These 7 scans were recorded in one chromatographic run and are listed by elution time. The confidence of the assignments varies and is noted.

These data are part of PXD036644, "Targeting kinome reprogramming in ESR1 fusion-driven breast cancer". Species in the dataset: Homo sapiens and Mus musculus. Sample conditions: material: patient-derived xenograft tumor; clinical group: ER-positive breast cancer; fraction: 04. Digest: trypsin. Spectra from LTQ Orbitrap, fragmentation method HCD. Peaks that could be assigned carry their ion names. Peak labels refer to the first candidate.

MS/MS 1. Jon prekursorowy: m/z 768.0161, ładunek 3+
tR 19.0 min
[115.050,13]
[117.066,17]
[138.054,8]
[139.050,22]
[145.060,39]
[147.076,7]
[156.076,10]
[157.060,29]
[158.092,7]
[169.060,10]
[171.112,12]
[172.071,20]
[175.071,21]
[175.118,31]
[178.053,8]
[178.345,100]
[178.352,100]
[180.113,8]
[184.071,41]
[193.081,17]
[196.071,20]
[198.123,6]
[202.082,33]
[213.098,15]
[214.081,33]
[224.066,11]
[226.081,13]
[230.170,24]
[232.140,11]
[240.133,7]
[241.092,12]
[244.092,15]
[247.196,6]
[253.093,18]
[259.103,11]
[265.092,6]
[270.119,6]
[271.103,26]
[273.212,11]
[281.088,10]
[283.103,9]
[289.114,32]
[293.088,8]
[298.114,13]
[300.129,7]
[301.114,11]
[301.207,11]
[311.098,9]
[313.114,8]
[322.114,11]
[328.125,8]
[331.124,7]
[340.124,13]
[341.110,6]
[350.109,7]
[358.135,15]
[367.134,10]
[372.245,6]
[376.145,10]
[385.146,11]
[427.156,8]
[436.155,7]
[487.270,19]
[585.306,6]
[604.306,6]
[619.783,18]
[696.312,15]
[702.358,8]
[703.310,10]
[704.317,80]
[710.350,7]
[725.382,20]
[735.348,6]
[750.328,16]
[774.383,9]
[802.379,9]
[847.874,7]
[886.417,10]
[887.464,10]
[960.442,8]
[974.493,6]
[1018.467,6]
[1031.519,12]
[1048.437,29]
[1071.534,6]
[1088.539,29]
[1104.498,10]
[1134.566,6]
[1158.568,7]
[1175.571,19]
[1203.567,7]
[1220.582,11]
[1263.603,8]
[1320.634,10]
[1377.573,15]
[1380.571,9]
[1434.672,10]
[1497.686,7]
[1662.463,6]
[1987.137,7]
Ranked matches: none found

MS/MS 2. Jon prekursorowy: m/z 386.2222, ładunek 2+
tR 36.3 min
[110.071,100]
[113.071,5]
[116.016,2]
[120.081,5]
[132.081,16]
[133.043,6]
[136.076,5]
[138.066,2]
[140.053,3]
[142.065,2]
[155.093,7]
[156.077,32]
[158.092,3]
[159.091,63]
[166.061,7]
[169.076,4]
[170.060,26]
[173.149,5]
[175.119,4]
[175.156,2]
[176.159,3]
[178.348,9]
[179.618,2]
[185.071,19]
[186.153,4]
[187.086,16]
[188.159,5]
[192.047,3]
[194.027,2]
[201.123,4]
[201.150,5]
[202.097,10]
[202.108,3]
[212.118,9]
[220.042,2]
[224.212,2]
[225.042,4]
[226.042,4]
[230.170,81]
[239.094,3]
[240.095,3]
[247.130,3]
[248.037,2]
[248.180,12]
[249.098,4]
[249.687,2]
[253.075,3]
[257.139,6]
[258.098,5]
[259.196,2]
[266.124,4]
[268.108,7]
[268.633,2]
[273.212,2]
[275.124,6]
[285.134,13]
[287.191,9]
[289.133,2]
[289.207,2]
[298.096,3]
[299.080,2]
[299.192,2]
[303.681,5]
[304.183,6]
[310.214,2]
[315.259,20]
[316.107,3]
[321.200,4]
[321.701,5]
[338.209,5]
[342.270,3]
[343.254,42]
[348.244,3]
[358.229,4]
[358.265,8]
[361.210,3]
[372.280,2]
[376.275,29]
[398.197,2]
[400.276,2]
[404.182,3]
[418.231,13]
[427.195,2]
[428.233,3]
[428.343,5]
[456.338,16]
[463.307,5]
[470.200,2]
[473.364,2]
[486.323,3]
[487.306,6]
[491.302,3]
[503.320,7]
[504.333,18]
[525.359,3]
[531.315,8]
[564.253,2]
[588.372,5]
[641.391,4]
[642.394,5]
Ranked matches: no confident match

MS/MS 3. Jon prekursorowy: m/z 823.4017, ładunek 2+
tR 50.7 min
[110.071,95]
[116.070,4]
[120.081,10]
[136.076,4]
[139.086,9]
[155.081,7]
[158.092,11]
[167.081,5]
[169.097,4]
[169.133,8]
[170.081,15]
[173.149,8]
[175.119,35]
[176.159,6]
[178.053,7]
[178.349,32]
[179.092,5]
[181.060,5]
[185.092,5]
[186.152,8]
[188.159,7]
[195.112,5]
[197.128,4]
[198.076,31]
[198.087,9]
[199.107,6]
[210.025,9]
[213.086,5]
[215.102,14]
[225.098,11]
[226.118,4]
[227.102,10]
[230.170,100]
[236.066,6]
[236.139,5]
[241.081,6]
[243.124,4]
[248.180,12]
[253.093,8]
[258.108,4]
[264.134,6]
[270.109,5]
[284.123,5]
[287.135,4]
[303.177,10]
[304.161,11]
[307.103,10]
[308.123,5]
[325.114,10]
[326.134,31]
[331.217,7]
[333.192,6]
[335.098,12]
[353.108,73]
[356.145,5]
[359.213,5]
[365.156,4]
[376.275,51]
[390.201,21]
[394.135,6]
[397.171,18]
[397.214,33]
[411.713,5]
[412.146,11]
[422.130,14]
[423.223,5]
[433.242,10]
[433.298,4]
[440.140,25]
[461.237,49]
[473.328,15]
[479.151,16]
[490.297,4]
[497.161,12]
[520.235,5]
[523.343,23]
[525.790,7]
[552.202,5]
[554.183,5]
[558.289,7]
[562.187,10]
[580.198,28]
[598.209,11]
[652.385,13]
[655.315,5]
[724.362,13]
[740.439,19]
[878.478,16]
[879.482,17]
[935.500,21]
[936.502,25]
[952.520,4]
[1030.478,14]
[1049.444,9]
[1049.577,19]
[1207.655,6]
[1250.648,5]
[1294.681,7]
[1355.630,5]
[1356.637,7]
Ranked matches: not identified

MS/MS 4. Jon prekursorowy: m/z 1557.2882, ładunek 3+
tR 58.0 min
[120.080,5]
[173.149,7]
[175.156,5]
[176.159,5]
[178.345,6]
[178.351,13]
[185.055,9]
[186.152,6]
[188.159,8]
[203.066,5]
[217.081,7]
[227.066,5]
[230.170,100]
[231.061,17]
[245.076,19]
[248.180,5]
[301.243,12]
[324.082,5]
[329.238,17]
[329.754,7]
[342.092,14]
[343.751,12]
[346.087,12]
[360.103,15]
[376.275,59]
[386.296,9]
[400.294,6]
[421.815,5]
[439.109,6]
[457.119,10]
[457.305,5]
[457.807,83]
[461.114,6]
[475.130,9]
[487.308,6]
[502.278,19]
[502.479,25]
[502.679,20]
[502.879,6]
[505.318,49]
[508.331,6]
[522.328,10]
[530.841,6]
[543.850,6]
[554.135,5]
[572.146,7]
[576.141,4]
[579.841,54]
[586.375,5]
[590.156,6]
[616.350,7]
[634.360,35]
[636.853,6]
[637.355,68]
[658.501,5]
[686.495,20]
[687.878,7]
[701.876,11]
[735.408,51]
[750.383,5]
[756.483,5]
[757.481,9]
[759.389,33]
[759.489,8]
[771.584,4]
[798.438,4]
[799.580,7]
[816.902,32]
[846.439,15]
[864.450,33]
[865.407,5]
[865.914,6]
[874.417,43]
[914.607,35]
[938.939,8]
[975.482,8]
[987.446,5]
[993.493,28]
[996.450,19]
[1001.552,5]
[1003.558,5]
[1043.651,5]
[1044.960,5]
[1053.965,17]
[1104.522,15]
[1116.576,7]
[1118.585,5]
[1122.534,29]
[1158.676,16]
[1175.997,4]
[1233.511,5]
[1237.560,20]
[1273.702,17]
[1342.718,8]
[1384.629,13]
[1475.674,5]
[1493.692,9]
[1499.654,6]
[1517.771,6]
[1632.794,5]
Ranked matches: unassigned
Part of the spectrum fits: (tmt)-VK(tmt)LDEDDEDDDEDDEDDEDDDDDDFDEEETEEK(tmt), charge 3, m/z 1556.95; its peaks: 376.28 (y1) | 505.32 (y2) | 634.36 (y3) | 686.50 (b2) | 735.41 (y4) | 799.58 (b3) | 864.45 (y5) | 914.61 (b4) | 993.49 (y6) | 1043.65 (b5) | 1122.53 (y7) | 1158.68 (b6) | 1237.56 (y8) | 1273.70 (b7) | 1384.63 (y9) | 1499.65 (y10) | 1517.77 (b9) | 1632.79 (b10)

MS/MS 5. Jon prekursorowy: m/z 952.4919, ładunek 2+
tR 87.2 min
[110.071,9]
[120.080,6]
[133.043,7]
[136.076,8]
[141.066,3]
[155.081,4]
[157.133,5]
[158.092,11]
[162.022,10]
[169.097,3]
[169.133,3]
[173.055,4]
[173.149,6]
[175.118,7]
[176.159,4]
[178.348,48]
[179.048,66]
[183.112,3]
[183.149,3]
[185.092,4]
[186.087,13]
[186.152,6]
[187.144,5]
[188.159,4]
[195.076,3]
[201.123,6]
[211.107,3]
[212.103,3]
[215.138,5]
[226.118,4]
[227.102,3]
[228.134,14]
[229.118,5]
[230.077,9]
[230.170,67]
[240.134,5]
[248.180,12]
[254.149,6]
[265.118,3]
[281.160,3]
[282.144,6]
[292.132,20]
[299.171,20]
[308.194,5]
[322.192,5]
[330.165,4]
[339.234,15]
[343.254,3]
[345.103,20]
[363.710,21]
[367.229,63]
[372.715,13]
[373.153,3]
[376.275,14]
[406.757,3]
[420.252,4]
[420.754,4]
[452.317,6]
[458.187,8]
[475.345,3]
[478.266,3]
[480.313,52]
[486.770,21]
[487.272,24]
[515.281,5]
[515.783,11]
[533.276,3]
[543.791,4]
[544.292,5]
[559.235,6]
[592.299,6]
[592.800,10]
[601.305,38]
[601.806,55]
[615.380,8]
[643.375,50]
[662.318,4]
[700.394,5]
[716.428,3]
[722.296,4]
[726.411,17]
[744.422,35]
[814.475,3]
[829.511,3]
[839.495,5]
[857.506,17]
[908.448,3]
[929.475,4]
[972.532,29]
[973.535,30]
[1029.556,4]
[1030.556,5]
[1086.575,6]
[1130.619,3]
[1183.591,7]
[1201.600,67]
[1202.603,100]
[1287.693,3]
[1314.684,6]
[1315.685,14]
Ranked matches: no confident match

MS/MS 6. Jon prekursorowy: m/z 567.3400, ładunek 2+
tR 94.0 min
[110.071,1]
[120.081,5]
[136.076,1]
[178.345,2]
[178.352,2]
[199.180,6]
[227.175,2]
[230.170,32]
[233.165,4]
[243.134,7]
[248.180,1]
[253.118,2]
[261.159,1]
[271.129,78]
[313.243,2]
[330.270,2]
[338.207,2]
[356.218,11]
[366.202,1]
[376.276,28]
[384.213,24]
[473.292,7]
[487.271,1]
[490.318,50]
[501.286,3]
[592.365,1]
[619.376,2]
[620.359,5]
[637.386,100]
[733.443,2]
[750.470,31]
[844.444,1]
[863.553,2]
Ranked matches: none found

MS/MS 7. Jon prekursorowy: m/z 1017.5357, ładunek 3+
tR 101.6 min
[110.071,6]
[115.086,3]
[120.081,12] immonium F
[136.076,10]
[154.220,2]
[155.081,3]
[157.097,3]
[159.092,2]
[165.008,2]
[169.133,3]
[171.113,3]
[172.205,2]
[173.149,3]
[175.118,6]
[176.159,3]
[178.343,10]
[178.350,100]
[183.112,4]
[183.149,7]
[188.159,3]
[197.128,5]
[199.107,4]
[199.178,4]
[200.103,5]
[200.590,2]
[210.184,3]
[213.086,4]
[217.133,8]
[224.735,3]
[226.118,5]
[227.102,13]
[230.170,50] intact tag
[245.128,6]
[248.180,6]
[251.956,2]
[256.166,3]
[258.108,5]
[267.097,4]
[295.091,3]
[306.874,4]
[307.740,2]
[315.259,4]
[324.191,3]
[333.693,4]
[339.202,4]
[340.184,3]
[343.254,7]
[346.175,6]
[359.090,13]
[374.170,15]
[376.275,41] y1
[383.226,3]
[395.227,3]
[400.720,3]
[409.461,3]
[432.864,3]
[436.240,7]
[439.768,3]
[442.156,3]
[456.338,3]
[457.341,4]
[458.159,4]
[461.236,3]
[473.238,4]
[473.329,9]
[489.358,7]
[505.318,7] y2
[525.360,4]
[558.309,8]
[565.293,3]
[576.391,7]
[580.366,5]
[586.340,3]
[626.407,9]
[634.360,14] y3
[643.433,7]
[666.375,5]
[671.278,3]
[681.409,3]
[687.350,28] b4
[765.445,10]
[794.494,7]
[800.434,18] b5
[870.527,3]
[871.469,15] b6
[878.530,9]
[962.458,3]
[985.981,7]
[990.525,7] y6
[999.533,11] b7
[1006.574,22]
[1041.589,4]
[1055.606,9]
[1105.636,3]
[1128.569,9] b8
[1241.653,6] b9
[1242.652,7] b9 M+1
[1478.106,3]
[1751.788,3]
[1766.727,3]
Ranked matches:
#1 (tmt)-DLNDLAQELISSGTFNIDQIEEK(tmt) 90%